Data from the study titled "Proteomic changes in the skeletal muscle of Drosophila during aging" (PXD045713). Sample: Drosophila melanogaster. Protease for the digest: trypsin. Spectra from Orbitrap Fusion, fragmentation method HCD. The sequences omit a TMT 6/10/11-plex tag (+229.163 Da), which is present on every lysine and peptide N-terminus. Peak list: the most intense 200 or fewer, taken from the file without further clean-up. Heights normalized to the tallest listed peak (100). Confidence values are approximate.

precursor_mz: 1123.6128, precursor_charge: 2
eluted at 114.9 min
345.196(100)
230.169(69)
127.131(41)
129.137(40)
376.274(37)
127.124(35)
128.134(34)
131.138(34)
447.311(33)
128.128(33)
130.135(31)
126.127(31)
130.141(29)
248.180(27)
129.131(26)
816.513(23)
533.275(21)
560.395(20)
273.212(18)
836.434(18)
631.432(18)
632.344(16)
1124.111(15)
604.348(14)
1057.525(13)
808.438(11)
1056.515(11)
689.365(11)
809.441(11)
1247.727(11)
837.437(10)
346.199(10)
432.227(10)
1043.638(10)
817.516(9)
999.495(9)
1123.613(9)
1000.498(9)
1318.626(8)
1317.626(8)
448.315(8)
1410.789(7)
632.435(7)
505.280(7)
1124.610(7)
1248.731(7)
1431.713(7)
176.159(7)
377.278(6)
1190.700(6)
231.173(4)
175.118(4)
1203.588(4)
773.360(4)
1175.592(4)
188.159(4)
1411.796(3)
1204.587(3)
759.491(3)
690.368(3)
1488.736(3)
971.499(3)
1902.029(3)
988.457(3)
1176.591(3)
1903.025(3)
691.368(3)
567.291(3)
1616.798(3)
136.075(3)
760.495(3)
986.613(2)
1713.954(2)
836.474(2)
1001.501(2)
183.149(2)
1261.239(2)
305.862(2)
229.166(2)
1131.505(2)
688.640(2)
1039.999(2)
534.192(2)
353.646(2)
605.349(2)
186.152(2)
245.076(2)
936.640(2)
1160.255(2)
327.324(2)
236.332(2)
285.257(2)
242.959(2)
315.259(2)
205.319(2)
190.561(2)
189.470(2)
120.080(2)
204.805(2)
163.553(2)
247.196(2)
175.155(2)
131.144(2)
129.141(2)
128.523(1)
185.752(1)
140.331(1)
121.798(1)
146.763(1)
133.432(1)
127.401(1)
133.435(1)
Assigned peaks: b1 at 345.20, whole tag at 230.17, tag reporter at 127.13, tag reporter at 129.14, y1 at 376.27, tag reporter at 127.12, tag reporter at 128.13, tag reporter at 131.14, y2 at 447.31, tag reporter at 128.13, tag reporter at 130.14, tag reporter at 126.13, tag reporter at 130.14, tag reporter at 129.13, y6 at 816.51, b3 at 533.28, y3 at 560.40, b6 at 836.43, y4 at 631.43, b4 at 632.34, precursor²⁺ isotope at 1124.11, a4 at 604.35, b8 isotope at 1057.53, a6 at 808.44, b8 at 1056.52, b5 at 689.37, a6 isotope at 809.44, y11 at 1247.73, b6 isotope at 837.44, b1 isotope at 346.20, b2 at 432.23, y9 at 1043.64, y6 isotope at 817.52, b7 at 999.50, precursor²⁺ at 1123.61, b7 isotope at 1000.50, b11 isotope at 1318.63, b11 at 1317.63, y2 isotope at 448.32, y12 at 1410.79, y4 isotope at 632.44, a3 at 505.28, precursor²⁺ 2nd isotope at 1124.61, y11 isotope at 1248.73, y1 isotope at 377.28, y10 at 1190.70, whole tag isotope at 231.17, b9 at 1203.59, a9 at 1175.59, y12 isotope at 1411.80, b9 isotope at 1204.59, y5 at 759.49, b5 isotope at 690.37, a7 at 971.50, y17 at 1902.03, a9 isotope at 1176.59, y17 isotope at 1903.03, b5 2nd isotope at 691.37, imm. Y at 136.08, y5 isotope at 760.50, y8 at 986.61, y15 at 1713.95, b7 2nd isotope at 1001.50, a4 isotope at 605.35, imm. F at 120.08, tag reporter at 131.14, tag reporter at 129.14
Suggested sequence: DSTVGFYGFGGIGQAIAK
Probability correct: 99%
Mods: only the fixed ones
Chemical formula: C98[13C]8H162N22[15N]2O29
Calculated monoisotopic mass: 2245.2149 Da
Precursor mass error: -1.7 ppm
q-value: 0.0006
Observed mass: 2245.211 Da
Residues the ladder does not order: none